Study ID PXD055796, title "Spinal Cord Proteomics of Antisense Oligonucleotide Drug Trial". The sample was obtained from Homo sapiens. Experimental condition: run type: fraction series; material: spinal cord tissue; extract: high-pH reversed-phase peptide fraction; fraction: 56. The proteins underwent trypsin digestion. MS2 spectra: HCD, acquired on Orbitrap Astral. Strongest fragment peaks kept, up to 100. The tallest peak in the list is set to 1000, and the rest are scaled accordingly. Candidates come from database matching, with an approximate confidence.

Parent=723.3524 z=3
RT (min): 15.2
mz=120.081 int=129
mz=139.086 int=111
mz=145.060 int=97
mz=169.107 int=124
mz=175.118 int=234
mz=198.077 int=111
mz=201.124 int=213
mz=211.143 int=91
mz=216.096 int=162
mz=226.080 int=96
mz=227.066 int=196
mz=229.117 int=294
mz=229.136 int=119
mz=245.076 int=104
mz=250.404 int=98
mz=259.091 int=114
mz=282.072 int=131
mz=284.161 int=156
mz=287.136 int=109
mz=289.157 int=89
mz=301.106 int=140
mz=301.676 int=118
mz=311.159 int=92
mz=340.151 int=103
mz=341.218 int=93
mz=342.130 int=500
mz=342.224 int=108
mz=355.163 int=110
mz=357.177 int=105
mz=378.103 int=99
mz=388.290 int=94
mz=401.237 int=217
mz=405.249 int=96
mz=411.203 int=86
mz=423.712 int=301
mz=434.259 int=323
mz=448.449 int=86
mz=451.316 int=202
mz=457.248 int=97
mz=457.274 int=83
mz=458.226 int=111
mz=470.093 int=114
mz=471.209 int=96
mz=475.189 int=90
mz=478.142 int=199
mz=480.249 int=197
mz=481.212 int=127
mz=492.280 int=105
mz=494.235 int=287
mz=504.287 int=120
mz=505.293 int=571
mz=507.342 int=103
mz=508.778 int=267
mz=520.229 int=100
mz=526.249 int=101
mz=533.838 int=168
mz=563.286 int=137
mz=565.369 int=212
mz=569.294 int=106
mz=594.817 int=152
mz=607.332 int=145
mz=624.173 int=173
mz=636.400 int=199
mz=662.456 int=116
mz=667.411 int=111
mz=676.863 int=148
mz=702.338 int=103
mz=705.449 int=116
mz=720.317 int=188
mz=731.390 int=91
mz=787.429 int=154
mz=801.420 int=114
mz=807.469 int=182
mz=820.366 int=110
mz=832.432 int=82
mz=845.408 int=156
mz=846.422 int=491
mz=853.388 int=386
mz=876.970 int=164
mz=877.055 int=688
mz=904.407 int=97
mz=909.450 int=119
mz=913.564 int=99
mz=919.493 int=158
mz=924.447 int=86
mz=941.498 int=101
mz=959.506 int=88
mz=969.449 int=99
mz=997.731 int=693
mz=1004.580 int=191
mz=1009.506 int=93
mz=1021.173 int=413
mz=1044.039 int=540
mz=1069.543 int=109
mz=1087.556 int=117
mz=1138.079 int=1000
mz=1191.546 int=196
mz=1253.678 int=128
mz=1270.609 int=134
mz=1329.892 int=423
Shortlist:
1. (tmtpro)-EAPEDIQDLMDIFGDR (99%)
Modified residues: a TMTpro tag on the N-terminus
Molecular formula: C87[13C]7H147N21[15N]2O33S
Precursor error: -3.4 ppm
Bond coverage: 10 of 15
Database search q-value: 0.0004
Protein match: GTPase IMAP family member 4 (GIMAP4, Q9NUV9)
Location: 170-185
Species: Homo sapiens
Observed mass: 2167.035 Da
What each peak is: 120.081 is imm F, 175.118 is y1+, 434.259 is b1+, 494.235 is y4+, 505.293 is b2+, 607.332 is y5+, 731.390 is b4+, 846.422 is b5+, 853.388 is y7+, 941.498 is b6-H2O+, 959.506 is b6+, 1069.543 is b7-H2O+, 1087.556 is b7+, 1191.546 is y10-H2O+